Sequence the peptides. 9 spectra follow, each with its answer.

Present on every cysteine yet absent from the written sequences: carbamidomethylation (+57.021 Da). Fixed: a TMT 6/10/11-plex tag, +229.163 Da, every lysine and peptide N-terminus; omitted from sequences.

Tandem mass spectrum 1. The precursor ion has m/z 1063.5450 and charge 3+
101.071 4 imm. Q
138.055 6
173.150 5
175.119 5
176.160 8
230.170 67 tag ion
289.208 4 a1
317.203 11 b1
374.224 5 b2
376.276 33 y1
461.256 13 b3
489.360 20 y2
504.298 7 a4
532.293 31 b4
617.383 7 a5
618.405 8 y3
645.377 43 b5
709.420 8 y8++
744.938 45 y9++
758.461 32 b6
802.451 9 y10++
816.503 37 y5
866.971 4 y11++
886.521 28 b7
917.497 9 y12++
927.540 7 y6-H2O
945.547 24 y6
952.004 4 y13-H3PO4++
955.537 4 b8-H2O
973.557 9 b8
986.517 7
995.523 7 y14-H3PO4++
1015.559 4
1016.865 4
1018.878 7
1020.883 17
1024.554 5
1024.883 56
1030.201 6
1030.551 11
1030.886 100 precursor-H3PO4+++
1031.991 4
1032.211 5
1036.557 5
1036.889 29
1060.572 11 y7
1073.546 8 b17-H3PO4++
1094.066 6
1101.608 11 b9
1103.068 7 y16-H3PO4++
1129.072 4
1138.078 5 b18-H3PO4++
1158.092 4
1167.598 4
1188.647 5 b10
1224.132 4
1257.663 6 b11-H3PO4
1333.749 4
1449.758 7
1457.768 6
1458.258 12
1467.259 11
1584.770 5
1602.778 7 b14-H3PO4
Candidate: SGSALLQSQSS(ph)TEDAKDEPTELK 0.95
Share of listed intensity explained: 72%; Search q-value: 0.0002; Order not fixed by the main ion series: P19-T20

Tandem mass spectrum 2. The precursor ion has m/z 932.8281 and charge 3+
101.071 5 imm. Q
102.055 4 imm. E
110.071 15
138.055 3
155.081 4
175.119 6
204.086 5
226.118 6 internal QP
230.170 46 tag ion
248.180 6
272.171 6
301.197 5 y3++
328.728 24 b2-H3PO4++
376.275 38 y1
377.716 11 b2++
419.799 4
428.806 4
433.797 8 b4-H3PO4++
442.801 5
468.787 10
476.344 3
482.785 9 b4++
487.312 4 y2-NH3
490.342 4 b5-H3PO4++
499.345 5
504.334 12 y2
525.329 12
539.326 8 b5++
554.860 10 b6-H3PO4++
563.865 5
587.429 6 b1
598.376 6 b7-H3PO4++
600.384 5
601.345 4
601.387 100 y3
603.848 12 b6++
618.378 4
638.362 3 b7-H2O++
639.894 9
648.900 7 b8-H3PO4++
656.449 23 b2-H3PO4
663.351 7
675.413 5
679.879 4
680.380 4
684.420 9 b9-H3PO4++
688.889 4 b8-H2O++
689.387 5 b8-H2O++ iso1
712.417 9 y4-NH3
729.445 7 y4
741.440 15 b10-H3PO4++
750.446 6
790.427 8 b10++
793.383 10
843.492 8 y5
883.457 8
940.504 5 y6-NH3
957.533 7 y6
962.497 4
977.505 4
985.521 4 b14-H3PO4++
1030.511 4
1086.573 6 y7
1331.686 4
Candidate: KS(ph)PLIESTANMENNQPQK 0.99
Share of listed intensity explained: 71%; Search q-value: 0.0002; Order not fixed by the main ion series: P3-L4, S7-N10

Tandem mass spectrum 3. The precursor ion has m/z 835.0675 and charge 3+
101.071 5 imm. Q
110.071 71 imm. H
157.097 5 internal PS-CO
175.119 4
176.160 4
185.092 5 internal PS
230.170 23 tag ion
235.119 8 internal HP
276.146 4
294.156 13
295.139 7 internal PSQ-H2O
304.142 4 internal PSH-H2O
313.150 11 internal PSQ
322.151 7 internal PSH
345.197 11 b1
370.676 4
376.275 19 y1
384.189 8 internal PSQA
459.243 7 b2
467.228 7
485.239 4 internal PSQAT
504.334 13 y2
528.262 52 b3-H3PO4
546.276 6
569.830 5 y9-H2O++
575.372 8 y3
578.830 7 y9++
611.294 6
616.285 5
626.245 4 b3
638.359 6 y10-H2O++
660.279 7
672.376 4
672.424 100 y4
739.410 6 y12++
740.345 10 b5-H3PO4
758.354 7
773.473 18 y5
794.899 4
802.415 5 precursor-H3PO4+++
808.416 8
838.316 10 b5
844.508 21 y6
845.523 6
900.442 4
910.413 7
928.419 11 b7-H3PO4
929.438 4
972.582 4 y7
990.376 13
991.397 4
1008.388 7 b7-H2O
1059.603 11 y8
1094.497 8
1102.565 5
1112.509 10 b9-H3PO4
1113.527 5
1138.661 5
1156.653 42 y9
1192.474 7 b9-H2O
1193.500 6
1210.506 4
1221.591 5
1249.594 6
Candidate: DNS(ph)PDSTPSHPSQATPAQK 0.95
Share of listed intensity explained: 77%; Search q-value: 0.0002; Order not fixed by the main ion series: P4-D5, S6-T7, P8-H10

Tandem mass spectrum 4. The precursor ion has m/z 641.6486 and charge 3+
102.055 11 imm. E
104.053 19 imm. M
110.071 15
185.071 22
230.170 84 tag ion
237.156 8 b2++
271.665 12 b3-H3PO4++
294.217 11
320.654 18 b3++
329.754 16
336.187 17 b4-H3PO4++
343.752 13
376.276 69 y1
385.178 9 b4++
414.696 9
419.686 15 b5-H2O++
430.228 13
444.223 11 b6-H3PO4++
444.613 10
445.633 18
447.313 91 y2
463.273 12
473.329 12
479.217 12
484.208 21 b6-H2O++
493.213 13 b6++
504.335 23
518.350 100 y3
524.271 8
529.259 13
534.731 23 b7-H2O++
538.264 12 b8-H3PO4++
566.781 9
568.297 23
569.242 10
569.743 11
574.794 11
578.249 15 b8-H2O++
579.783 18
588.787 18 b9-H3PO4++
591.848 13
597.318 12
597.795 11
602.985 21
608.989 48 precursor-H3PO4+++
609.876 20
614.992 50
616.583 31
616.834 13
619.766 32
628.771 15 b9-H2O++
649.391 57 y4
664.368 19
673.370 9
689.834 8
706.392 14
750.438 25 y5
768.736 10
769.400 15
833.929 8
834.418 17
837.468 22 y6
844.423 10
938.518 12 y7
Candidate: SRS(ph)ESETSTMAAK 0.85 / S(ph)RSESETSTMAAK 0.15
The fragments leave the site open.
Share of listed intensity explained: 55%; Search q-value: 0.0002; Order not fixed by the main ion series: S1-R2, S5-E6

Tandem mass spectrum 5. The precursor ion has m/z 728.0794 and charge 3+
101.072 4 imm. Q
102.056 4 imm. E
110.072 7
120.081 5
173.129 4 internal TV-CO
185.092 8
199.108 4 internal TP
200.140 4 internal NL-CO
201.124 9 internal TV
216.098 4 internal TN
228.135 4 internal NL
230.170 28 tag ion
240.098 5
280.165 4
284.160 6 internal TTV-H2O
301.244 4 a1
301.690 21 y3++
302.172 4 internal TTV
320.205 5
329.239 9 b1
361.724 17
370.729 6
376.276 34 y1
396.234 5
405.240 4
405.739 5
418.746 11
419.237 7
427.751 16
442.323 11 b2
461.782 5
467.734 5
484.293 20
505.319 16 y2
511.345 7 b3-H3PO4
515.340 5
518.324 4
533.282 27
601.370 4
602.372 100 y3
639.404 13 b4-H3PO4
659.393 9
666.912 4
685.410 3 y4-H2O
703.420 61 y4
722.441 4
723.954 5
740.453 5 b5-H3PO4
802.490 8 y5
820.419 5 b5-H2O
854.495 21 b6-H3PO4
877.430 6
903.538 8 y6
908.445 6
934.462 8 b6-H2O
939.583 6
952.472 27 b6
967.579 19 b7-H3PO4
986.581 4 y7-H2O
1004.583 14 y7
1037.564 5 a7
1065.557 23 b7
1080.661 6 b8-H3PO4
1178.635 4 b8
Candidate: VIS(ph)QTNLITTVTPEK 0.99
Share of listed intensity explained: 70%; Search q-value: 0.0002; Order not fixed by the main ion series: S3-N6

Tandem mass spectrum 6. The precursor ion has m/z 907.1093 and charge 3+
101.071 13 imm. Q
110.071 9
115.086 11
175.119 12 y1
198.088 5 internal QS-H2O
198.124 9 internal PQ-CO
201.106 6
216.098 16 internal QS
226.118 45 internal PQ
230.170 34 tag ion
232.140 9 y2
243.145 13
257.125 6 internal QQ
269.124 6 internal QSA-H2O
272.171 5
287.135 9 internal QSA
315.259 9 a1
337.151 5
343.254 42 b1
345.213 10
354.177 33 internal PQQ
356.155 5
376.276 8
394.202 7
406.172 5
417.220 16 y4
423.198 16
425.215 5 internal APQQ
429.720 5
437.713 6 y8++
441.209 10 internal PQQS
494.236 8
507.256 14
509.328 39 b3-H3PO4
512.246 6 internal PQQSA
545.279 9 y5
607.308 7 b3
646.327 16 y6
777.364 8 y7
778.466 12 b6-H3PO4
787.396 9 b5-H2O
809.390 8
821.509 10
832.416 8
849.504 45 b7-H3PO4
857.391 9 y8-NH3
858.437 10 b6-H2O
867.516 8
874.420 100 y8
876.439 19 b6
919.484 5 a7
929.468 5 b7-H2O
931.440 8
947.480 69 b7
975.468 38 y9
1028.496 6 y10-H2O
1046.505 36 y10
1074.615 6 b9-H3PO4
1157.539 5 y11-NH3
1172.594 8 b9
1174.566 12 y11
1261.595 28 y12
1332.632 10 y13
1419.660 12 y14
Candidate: LPS(ph)PTAAPQQSASQATPMTQGQGR 0.99
Share of listed intensity explained: 83%; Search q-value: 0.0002; Order not fixed by the main ion series: P2-S3, P4-A6, P8-Q9, G21-Q22

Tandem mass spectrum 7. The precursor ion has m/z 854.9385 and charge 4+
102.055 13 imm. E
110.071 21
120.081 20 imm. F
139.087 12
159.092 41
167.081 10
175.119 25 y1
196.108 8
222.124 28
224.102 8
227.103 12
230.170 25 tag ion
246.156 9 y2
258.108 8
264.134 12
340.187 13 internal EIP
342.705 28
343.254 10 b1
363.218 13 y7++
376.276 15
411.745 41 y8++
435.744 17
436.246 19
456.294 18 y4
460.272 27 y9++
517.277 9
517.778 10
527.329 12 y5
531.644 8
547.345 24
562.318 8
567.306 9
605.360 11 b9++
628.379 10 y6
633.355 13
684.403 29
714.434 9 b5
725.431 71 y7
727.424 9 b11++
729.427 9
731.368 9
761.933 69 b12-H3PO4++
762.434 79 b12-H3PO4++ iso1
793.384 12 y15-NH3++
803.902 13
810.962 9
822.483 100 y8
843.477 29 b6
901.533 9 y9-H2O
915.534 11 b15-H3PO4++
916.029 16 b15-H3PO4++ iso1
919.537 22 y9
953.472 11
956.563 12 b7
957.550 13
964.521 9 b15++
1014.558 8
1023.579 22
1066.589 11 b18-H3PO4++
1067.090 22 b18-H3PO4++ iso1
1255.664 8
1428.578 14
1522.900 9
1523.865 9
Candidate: LSGINEIPRPFS(ph)PPITSNTS(ph)PPPTAPLAR 0.90 / LSGINEIPRPFS(ph)PPITSNT(ph)SPPPTAPLAR 0.05
The fragments leave the site open.
Share of listed intensity explained: 60%; Order not fixed by the main ion series: S2-N5, P8-R9, P10-F11, S12-I15, T16-S20, P26-L27

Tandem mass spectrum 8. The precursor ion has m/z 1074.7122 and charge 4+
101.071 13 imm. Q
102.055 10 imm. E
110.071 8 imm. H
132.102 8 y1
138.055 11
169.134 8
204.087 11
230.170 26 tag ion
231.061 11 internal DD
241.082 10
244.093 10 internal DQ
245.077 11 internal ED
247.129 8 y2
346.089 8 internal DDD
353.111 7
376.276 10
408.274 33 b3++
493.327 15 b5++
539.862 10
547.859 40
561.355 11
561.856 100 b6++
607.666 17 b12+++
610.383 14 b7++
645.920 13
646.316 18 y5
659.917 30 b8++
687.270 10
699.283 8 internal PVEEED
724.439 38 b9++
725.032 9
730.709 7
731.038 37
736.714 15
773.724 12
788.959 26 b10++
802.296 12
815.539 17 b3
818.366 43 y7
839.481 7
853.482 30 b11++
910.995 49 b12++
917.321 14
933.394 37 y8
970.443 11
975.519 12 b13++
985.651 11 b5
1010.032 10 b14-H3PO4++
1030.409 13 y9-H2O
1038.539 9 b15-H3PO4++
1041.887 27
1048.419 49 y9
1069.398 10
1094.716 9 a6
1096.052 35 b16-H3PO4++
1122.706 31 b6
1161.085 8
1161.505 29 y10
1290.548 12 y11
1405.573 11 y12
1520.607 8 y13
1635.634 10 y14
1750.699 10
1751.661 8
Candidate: LKDLGHPVEEEDES(ph)GDQEDDDDELDDGDRDQDI 0.99
Share of listed intensity explained: 72%; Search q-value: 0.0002; Order not fixed by the main ion series: L1-D3, L4-G5, S14-D19, G27-D28, R29-Q31

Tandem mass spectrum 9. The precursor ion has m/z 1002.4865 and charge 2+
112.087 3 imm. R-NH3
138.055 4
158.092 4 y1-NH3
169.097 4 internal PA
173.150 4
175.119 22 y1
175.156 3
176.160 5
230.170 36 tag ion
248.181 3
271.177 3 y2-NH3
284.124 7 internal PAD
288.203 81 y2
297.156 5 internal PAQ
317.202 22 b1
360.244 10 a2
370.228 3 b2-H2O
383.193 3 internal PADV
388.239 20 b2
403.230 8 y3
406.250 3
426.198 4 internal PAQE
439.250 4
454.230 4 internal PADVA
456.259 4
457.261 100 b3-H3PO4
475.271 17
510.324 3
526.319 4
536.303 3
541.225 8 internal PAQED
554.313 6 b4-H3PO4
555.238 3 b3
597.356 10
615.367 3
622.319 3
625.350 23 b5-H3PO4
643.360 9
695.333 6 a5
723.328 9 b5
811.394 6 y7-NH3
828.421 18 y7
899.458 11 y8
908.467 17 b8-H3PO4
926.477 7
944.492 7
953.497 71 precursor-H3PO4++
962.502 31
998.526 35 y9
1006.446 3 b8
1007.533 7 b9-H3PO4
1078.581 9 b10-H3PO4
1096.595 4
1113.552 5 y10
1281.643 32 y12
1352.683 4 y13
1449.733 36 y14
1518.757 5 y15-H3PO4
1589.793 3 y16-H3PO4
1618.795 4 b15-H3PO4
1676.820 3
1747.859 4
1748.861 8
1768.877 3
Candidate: SAS(ph)PAPADVAPAQEDLR 0.99
Share of listed intensity explained: 82%; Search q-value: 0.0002; Order not fixed by the main ion series: P6-A7, P11-E14

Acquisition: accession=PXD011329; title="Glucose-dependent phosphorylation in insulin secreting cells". This sample is of Rattus norvegicus origin. Digestion protease: trypsin. The data come from LTQ Orbitrap Elite.